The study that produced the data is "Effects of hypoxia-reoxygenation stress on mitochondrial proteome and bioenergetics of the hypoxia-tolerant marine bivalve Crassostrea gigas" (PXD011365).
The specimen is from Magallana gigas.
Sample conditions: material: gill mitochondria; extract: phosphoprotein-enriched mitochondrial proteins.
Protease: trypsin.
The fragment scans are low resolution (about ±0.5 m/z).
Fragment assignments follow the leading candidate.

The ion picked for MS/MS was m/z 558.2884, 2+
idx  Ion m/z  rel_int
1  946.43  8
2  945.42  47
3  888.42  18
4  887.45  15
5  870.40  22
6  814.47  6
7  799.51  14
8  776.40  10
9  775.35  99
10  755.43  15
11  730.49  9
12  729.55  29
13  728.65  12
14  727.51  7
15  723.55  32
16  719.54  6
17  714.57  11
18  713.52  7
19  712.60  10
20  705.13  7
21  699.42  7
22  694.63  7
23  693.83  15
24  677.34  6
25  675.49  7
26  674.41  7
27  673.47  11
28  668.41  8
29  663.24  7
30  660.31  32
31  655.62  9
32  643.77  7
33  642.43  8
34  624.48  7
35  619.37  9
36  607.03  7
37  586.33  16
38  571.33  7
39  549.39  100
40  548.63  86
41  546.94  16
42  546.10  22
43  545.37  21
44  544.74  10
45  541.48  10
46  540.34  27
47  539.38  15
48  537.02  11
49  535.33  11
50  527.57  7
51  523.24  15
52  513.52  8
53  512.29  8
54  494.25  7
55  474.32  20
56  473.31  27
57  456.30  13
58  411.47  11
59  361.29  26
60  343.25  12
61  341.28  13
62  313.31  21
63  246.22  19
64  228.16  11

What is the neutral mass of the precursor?
Neutral mass: 1114.562 Da; formula: (m/z − 1.00728) × 2.

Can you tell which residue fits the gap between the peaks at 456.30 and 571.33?
Gap of 115.03 observed, consistent with residue mass 115.03 for aspartate (D).

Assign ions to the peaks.
228.16 b3 | 246.22 y2 | 313.31 a4 | 341.28 b4 | 361.29 y3 | 456.30 b5 | 473.31 y9^2 | 474.32 y4 | 545.37 y5 | 549.39 precursor-H2O^2 | 571.33 b6 | 660.31 y6 | 727.51 a8 | 755.43 b8 | 775.35 y7 | 776.40 y7 iso1 | 870.40 b9 | 888.42 y8 | 945.42 y9 | 946.43 y9 iso1

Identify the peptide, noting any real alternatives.
- GLGLDDALDAR | 0.99

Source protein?
RuvB-like helicase (CGI_10019470, K1PV49), residues 40 to 50; the same sequence is also encoded elsewhere (other genes: 2).

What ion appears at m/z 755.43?
Ion b8 is the peak at m/z 755.43: the first 8 residues (GLGLDDAL), charge 1+.

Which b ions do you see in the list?
b3, b4, b5, b6, b8 and b9.